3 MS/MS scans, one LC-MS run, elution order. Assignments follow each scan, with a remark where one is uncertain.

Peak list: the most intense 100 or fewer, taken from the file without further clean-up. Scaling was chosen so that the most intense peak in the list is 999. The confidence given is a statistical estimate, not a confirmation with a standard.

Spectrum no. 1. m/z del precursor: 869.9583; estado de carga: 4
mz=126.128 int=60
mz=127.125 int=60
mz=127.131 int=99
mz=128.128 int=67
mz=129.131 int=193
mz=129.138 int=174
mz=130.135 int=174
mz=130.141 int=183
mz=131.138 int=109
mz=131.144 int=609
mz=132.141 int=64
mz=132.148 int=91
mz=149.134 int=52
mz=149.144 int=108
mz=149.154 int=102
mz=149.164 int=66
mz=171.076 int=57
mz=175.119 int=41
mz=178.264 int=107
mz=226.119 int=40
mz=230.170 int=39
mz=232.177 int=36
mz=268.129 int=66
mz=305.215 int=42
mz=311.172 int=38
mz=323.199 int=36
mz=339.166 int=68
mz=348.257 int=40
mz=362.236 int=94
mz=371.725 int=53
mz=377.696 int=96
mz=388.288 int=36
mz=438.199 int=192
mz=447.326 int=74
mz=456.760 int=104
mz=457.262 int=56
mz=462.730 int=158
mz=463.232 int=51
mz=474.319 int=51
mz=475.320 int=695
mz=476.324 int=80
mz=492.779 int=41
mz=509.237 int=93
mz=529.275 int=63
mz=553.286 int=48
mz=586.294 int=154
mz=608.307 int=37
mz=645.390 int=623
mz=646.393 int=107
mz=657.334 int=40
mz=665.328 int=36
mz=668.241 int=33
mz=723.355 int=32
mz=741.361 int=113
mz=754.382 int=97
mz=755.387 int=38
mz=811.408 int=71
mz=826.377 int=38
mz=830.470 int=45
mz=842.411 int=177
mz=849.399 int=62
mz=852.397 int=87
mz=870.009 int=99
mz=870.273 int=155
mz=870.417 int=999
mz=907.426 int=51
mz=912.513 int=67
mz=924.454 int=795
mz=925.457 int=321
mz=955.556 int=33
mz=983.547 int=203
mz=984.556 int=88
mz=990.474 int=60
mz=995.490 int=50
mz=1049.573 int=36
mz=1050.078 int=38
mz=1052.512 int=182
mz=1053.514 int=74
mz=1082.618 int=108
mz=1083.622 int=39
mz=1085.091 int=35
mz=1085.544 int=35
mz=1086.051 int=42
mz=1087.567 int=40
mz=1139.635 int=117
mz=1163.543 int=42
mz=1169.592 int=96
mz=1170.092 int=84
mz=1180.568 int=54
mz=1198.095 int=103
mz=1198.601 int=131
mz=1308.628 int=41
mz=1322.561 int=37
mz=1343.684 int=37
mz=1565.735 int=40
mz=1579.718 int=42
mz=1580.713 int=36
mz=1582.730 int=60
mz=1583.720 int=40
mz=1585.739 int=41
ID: [+304.2071]-GLP[+15.9949]GPP[+15.9949]GAVGPAGK[+304.2071]DGEAGAQGAP[+15.9949]GPAGPAGER (confidence 0.75)
Marked peaks: 175.12 (y1), 529.28 (y5), 586.29 (y6), 657.33 (y7), 754.38 (y8), 377.70 (y8++), 811.41 (y9), 924.45 (y10), 462.73 (y10++), 995.49 (y11), 1052.51 (y12), 1180.57 (y13), 1308.63 (y15), 1565.74 (y18), 1085.54 (y21++), 1169.59 (y23++), 1198.10 (y24++), 362.24 (b1), 475.32 (b2), 645.39 (b4), 912.51 (b7), 983.55 (b8), 1082.62 (b9), 1139.64 (b10), 1049.57 (b17++), 1085.09 (b18++), 907.43 (y10-NH3), 1163.54 (y13-NH3), 447.33 (a2), 955.56 (a8), 171.08 (int P[+15.9949]G), 226.12 (int GPA), 268.13 (int P[+15.9949]GP), 339.17 (int PP[+15.9949]GA), 438.20 (int P[+15.9949]GPP[+15.9949]G), 509.24 (int P[+15.9949]GPP[+15.9949]GA), 830.47 (int PAGK[+304.2071]DG), 305.22 (intact tag), 126.13 (reporter ion), 127.13 (reporter ion), 127.13 (reporter ion), 128.13 (reporter ion), 129.13 (reporter ion), 129.14 (reporter ion), 130.14 (reporter ion), 130.14 (reporter ion), 131.14 (reporter ion), 131.14 (reporter ion), 132.14 (reporter ion), 132.15 (reporter ion), 463.23 (y10++ M+1), 476.32 (b2 M+1), 646.39 (b4 M+1), 755.39 (y8 M+1), 925.46 (y10 M+1), 984.56 (b8 M+1), 1050.08 (b17++ M+1), 1053.51 (y12 M+1), 1083.62 (b9 M+1), 1086.05 (y21++ M+1), 1170.09 (y23++ M+1), 1198.60 (y24++ M+1)

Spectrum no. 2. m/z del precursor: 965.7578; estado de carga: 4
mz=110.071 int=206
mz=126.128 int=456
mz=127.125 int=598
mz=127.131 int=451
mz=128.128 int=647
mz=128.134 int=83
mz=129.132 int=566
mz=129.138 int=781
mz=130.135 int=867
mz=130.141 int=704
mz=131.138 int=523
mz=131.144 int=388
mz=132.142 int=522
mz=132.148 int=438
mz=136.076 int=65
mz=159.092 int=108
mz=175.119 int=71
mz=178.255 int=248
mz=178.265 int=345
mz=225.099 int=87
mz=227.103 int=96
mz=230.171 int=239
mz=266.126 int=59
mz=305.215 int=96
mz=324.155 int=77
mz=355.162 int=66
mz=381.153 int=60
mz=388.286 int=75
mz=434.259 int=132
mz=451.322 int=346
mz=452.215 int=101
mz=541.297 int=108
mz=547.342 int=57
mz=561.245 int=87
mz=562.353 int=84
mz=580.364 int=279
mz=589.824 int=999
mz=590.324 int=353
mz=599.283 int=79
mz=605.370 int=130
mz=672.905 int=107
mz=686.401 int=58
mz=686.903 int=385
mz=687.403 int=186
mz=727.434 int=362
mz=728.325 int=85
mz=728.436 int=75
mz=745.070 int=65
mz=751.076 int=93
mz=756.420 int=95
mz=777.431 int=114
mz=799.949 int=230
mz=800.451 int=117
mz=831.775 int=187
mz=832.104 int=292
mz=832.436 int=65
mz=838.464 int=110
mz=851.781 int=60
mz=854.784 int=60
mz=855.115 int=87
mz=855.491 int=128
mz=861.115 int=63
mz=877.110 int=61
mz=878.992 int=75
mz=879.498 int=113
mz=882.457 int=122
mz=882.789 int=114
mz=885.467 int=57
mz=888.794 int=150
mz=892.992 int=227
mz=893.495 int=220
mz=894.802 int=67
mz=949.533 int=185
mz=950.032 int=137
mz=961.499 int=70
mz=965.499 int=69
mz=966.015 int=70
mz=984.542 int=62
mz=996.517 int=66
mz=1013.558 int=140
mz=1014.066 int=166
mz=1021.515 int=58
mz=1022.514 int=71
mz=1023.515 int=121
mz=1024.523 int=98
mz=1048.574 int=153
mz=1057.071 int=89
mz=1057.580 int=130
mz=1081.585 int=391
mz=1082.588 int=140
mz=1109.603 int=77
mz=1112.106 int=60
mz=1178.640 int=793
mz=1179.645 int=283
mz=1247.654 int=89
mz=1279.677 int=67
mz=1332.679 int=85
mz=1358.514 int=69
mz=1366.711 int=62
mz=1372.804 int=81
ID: [+304.2071]-EITEK[+304.2071]YPEWLQSHQDSTPPEQFEK[+304.2071] as its M+1 isotope (confidence 0.95)
Marked peaks: 451.32 (y1), 580.36 (y2), 727.43 (y3), 855.49 (y4), 984.54 (y5), 1081.59 (y6), 541.30 (y6++), 1178.64 (y7), 589.82 (y7++), 1279.68 (y8), 1366.71 (y9), 434.26 (b1), 547.34 (b2), 777.43 (b4), 605.37 (b5++), 1372.80 (b6), 686.90 (b6++), 799.95 (b8++), 892.99 (b9++), 949.53 (b10++), 1013.56 (b11++), 1057.07 (b12++), 831.78 (b15+++), 562.35 (y2-H2O), 838.46 (y4-NH3), 1048.57 (b12-NH3++), 1332.68 (b17-NH3++), 225.10 (int SH), 227.10 (int PE), 266.13 (int HQ), 324.16 (int PPE), 355.16 (int PEQ), 381.15 (int HQD), 452.22 (int PPEQ), 599.28 (int PPEQF), 728.33 (int PPEQFE), 110.07 (imm(H)), 136.08 (imm(Y)), 159.09 (imm(W)), 305.22 (intact tag), 126.13 (reporter ion), 127.13 (reporter ion), 127.13 (reporter ion), 128.13 (reporter ion), 128.13 (reporter ion), 129.13 (reporter ion), 129.14 (reporter ion), 130.14 (reporter ion), 130.14 (reporter ion), 131.14 (reporter ion), 131.14 (reporter ion), 132.14 (reporter ion), 132.15 (reporter ion), 590.32 (y7++ M+1), 687.40 (b6++ M+1), 728.44 (y3 M+1), 800.45 (b8++ M+1), 832.10 (b15+++ M+1), 832.44 (b15+++ M+2), 893.50 (b9++ M+1), 950.03 (b10++ M+1), 1014.07 (b11++ M+1), 1057.58 (b12++ M+1), 1082.59 (y6 M+1), 1179.65 (y7 M+1)

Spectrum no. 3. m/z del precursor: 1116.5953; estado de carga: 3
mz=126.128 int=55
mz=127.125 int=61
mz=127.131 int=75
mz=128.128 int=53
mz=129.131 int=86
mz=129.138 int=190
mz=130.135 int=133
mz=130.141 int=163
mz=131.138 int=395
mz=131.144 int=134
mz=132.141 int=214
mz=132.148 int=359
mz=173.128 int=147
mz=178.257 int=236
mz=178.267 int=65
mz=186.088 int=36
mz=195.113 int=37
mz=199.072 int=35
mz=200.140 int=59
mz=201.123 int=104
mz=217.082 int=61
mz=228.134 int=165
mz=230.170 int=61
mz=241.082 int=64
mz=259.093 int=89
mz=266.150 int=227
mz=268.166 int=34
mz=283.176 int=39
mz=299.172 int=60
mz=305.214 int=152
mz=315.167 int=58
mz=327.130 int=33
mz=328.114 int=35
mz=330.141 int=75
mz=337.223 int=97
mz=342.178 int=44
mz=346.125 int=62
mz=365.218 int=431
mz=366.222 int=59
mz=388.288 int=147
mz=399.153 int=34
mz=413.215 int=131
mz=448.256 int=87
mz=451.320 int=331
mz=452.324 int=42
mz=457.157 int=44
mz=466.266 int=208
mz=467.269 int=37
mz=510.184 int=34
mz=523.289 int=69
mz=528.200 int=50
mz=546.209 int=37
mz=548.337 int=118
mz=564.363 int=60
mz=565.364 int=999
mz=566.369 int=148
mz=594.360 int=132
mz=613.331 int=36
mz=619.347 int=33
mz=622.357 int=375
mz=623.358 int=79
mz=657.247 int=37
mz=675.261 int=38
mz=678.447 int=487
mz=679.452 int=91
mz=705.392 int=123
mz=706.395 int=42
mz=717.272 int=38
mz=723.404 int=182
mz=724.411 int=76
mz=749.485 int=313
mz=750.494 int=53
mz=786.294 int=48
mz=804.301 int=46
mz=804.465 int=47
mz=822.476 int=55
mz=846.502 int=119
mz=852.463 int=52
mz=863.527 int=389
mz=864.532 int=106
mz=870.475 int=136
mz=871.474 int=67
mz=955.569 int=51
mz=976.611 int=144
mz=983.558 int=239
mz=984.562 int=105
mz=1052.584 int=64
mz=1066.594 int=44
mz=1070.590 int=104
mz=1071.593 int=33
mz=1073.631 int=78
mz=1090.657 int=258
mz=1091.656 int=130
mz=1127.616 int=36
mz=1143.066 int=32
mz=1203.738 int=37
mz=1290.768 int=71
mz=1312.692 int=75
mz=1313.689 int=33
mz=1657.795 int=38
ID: TVPPAVTGVTFLSGGQSEEEASINLNAINK[+304.2071] (confidence 0.99)
Marked peaks: 451.32 (y1), 565.36 (y2), 678.45 (y3), 749.49 (y4), 863.53 (y5), 976.61 (y6), 1090.66 (y7), 1203.74 (y8), 1290.77 (y9), 201.12 (b2), 466.27 (b5), 723.40 (b8), 822.48 (b9), 1070.59 (b11), 548.34 (y2-NH3), 846.50 (y5-NH3), 1073.63 (y7-NH3), 448.26 (b5-H2O), 705.39 (b8-H2O), 804.47 (b9-H2O), 1052.58 (b11-H2O), 173.13 (a2), 186.09 (int GQ), 195.11 (int PP), 199.07 (int SE-H2O), 200.14 (int IN-CO), 217.08 (int SE), 228.13 (int IN), 241.08 (int EE-H2O), 259.09 (int EE), 266.15 (int PPA), 268.17 (int PAV), 299.17 (int LNA), 315.17 (int SIN), 328.11 (int SEE-H2O), 330.14 (int SGGQ), 342.18 (int NLN), 346.13 (int SEE), 365.22 (int VPPA), 413.22 (int NLNA), 523.29 (int PPAVTG), 305.21 (intact tag), 126.13 (reporter ion), 127.13 (reporter ion), 127.13 (reporter ion), 128.13 (reporter ion), 129.13 (reporter ion), 129.14 (reporter ion), 130.14 (reporter ion), 130.14 (reporter ion), 131.14 (reporter ion), 131.14 (reporter ion), 132.14 (reporter ion), 132.15 (reporter ion), 366.22 (int VPPA M+1), 452.32 (y1 M+1), 467.27 (b5 M+1), 566.37 (y2 M+1), 679.45 (y3 M+1), 706.40 (b8-H2O M+1), 724.41 (b8 M+1), 750.49 (y4 M+1), 864.53 (y5 M+1), 1071.59 (b11 M+1), 1091.66 (y7 M+1)

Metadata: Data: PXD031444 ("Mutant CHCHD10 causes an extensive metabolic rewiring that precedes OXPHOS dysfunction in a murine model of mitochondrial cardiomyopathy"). This sample is of Mus musculus origin. The sample: material: heart. Protein digestion was performed with trypsin. How were the spectra acquired? On Orbitrap Fusion Lumos, using HCD.